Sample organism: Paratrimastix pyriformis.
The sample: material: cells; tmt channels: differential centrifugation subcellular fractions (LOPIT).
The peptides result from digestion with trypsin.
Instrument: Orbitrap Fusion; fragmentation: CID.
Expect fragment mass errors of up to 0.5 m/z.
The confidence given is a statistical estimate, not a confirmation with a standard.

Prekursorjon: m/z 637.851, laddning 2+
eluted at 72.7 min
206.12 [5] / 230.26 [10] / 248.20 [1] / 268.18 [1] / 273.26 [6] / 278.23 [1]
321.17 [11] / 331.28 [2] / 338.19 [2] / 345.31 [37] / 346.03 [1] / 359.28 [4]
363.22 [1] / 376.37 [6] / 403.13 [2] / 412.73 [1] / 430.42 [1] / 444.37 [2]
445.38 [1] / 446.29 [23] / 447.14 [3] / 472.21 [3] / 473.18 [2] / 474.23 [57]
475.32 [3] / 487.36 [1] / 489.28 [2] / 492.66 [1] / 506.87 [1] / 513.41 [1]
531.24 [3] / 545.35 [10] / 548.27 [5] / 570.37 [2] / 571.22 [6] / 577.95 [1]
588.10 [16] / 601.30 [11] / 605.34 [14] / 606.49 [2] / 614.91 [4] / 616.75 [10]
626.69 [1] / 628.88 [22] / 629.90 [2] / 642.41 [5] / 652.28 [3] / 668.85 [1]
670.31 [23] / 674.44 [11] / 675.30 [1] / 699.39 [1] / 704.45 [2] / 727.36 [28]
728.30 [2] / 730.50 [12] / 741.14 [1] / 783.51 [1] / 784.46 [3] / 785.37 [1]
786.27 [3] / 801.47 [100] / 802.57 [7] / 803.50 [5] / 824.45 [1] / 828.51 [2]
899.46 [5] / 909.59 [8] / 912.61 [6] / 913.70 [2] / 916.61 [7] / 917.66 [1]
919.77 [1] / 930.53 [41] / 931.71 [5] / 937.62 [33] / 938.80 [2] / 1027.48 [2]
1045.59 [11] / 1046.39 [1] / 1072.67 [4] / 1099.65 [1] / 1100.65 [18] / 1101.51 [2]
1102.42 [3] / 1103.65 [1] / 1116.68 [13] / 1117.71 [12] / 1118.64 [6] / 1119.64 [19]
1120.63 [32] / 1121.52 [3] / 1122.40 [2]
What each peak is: 321.17 y2-NH3 | 338.19 y2 | 345.31 b1 | 446.29 a2 | 474.23 b2 | 475.32 b2 isotope | 531.24 y4-NH3 | 548.27 y4 | 571.22 b3 | 605.34 y5 | 606.49 y5 isotope | 628.88 prec-H2O^2+ | 642.41 a4 | 652.28 b4-H2O | 670.31 b4 | 704.45 y6 | 727.36 b5 | 728.30 b5 isotope | 784.46 y7-NH3 | 785.37 y7-NH3 isotope | 801.47 y7 | 802.57 y7 isotope | 930.53 y8 | 931.71 y8 isotope | 937.62 b7 | 938.80 b7 isotope | 1072.67 a8 | 1100.65 b8 | 1101.51 b8 isotope
Rank 1: [TMT6plex]-DQ[Deamidated]PVGPIYR
Estimated probability: 0.99
Lower-ranked matches: n/a
Elemental formula: C55[13C]4H92N13[15N]O17; Bonds covered: 7 of 8; From protein: 60S ribosomal protein L18a (PAPYR_6973, A0ABQ8UL49); Species: Paratrimastix pyriformis; Precursor neutral mass: 1273.687 Da; Order not fixed by the main ion series: P6-I7